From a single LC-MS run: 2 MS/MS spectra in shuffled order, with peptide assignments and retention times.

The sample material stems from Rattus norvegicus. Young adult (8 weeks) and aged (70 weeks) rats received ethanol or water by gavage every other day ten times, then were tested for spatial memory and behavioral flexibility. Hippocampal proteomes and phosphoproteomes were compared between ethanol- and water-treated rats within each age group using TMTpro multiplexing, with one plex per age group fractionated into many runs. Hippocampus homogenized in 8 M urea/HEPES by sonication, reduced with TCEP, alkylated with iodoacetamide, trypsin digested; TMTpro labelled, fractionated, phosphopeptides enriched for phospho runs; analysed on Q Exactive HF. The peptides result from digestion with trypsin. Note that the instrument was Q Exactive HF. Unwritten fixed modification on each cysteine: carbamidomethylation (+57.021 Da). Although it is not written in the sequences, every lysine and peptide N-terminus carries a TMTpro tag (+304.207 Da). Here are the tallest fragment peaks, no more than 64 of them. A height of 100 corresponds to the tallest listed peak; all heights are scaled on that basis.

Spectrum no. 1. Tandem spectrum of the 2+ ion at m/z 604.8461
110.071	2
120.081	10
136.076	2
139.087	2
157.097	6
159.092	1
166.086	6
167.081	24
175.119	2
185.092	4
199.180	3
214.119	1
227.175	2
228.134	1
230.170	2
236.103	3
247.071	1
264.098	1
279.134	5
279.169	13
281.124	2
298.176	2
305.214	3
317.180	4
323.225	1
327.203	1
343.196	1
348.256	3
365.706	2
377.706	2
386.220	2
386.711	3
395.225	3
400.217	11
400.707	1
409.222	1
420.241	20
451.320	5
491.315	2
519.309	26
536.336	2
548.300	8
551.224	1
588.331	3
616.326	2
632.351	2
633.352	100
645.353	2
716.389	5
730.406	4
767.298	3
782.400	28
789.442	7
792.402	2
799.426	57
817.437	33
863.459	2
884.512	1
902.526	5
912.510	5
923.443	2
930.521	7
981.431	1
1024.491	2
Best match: DVNPSILF (prob. 0.99)
Matched peaks: imm F at 120.081; int(PS-CO) at 157.097; y1 at 166.086; int(PS-H2O) at 167.081; int(PS) at 185.092; int(IL-CO) at 199.180; int(VN) at 214.119; int(IL) at 227.175; y2 at 279.169; int(PSI) at 298.176; cleaved tag at 305.214; b1 at 420.241; a2 at 491.315; b2 at 519.309; b3-NH3 at 616.326; b3 at 633.352; b4 at 730.406; y7 at 789.442; b5-H2O at 799.426; b5 at 817.437; a6 at 902.526; b6-H2O at 912.510; b6 at 930.521
Elution time: 96.2 minutes

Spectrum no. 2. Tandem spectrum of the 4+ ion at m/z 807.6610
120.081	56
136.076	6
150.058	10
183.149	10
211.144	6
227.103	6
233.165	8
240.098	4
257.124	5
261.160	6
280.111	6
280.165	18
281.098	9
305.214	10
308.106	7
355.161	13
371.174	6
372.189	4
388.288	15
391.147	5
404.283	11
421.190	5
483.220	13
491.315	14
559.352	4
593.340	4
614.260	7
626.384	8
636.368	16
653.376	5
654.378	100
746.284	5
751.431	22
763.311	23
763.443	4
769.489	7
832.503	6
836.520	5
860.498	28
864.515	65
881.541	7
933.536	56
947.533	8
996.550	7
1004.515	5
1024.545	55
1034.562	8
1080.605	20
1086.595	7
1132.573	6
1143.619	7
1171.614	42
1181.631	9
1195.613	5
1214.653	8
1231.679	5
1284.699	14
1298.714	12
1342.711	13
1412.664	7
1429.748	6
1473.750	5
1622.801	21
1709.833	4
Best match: VSYPLCFIFSSPLGCKPEQQMM (prob. 0.99)
Matched peaks: imm F at 120.081; imm Y at 136.076; y1 at 150.058; int(PL-CO) at 183.149; int(PL) at 211.144; int(PE) at 227.103; int(FI-CO) at 233.165; int(QQ) at 257.124; int(FI) at 261.160; int(CF-CO) at 280.111; y2 at 281.098; cleaved tag at 305.214; int(CF) at 308.106; int(PEQ) at 355.161; int(PLC) at 371.174; y3-H2O at 391.147; b1 at 404.283; int(LCF) at 421.190; int(PEQQ) at 483.220; b2 at 491.315; int(CK) at 593.340; int(PEQQM) at 614.260; a3 at 626.384; b3-H2O at 636.368; b3 at 654.378; y6-NH3 at 746.284; b4 at 751.431; y6 at 763.311; int(LGCK) at 763.443; a5 at 836.520; int(PLGCK) at 860.498; b5 at 864.515; a6 at 996.550; b6 at 1024.545; a7 at 1143.619; b7 at 1171.614; y7 at 1195.613; b8 at 1284.699; y9 at 1412.664; y11 at 1622.801; y12 at 1709.833
Elution time: 103.2 minutes